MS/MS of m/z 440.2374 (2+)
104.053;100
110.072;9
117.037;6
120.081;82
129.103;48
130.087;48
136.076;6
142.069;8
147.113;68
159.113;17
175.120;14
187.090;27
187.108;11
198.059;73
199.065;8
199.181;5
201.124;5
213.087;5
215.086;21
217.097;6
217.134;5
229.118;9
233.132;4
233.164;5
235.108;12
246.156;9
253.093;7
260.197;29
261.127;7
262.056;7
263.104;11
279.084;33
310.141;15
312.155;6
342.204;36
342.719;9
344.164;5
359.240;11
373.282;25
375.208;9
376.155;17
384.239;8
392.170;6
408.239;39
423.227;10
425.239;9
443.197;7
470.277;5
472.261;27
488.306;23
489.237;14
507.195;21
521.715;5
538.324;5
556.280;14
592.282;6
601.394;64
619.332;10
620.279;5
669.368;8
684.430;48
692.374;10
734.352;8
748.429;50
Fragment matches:
* 104.053 = immonium M
* 129.103 = y1-H2O
* 130.087 = y1-NH3
* 147.113 = y1
* 215.086 = b2-CH4SO
* 260.197 = y2
* 279.084 = b2
* 342.204 = int. LDL
* 373.282 = y3
* 376.155 = int. M(+15.99)LD
* 392.170 = b3
* 408.239 = precursor-CH4SO 2+
* 443.197 = b4-CH4SO
* 488.306 = y4
* 489.237 = int. M(+15.99)LDL
* 507.195 = b4
* 556.280 = b5-CH4SO
* 592.282 = a5
* 601.394 = y5
* 620.279 = b5
* 669.368 = b6-CH4SO
* 684.430 = y6-CH4SO
* 748.429 = y6
Ranking:
1. MM(+15.99)LDLLK - probable
Modifications: oxidation on M2; Molecular formula: C38H70N8O11S2; Monoisotopic mass: 878.4605 Da; Backbone bonds with an ion: 6 of 6; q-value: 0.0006; Measured neutral mass: 878.460 Da; Order not shown by the fragments: none

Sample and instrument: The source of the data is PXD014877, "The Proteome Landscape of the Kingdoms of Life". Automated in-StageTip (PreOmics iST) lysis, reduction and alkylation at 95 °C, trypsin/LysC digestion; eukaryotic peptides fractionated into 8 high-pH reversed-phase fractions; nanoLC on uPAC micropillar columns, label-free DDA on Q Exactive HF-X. The sample: organism: Gallus gallus; fraction: high-pH fraction 7. Digestion: trypsin. Dissociation method: HCD.